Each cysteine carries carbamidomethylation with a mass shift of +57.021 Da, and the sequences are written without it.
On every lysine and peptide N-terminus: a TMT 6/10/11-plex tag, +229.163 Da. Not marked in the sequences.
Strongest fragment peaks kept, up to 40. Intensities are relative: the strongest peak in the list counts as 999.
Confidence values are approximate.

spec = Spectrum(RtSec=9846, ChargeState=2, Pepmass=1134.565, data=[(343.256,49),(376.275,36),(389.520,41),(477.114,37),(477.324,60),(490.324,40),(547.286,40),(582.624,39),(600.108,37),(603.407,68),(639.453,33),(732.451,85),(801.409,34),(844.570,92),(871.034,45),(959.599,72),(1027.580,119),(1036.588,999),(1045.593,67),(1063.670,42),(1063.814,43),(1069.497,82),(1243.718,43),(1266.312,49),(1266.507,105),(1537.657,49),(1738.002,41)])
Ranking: {"IFIEQS(+79.97)S(+79.97)DDLLLEK": "99%"}
Elemental formula: C90[13C]8H162N18[15N]2O36P2 | Residues the ladder does not order: Q5-D8, L11-E13
Peaks accounted for: 844.570 (y5), 732.451 (b4), 959.599 (y6), 603.407 (b3), 343.256 (b1), 1537.657 (b10), 490.324 (b2), 376.275 (y1)

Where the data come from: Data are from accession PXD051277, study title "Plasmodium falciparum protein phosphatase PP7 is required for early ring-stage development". Sample origin: Plasmodium falciparum 3D7. Sample details: strain: 3D7 DiCre PP7-HA:loxP; material: schizonts (saponin-lysed parasite pellet); medium: RPMI 1640 with Albumax II in human erythrocytes; extract: SMOAC phosphopeptide enrichment, basic reversed-phase fractionation; tmt channels: vehicle (DMSO) vs rapamycin-induced PP7 disruption, 5 each; fraction: fraction 4. The proteins underwent trypsin digestion. The instrument in this experiment was Orbitrap Eclipse; ions were fragmented by CID.